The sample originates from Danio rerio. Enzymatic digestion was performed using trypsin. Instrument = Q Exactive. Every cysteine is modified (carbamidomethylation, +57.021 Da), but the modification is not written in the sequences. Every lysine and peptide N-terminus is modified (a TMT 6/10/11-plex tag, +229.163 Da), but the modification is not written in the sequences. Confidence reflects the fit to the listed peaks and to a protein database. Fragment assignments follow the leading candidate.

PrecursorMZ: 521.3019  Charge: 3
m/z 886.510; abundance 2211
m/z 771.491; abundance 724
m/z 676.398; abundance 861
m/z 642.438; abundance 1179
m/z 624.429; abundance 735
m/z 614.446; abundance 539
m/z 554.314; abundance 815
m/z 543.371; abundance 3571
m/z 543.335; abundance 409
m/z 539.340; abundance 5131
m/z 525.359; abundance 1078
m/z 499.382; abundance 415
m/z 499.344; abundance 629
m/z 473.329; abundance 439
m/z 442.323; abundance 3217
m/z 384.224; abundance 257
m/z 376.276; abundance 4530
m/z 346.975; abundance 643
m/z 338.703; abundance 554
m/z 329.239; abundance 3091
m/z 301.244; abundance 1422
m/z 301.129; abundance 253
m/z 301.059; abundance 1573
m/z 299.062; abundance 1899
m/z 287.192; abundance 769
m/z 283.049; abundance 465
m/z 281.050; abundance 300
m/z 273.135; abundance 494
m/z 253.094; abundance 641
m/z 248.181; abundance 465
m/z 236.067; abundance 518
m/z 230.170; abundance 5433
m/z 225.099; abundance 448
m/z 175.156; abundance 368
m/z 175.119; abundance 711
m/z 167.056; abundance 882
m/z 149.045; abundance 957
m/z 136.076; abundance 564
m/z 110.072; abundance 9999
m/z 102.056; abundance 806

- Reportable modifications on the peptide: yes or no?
  No reportable modification.

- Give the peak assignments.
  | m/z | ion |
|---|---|
| 102.056 | immonium E |
| 110.072 | immonium H |
| 136.076 | immonium Y |
| 225.099 | internal DH-CO |
| 230.170 | intact tag |
| 253.094 | internal DH |
| 273.135 | internal HY-CO |
| 301.129 | internal HY |
| 301.244 | a1 |
| 329.239 | b1 |
| 338.703 | y3²⁺ |
| 376.276 | y1 |
| 442.323 | b2 |
| 525.359 | b3-H2O |
| 539.340 | y2 |
| 543.371 | b3 |
| 614.446 | a4 |
| 624.429 | b4-H2O |
| 642.438 | b4 |
| 676.398 | y3 |
| 886.510 | b6 |

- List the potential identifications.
  VITVEDHYK
Reliability: 99%

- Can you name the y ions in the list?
  y1, y2 and y3.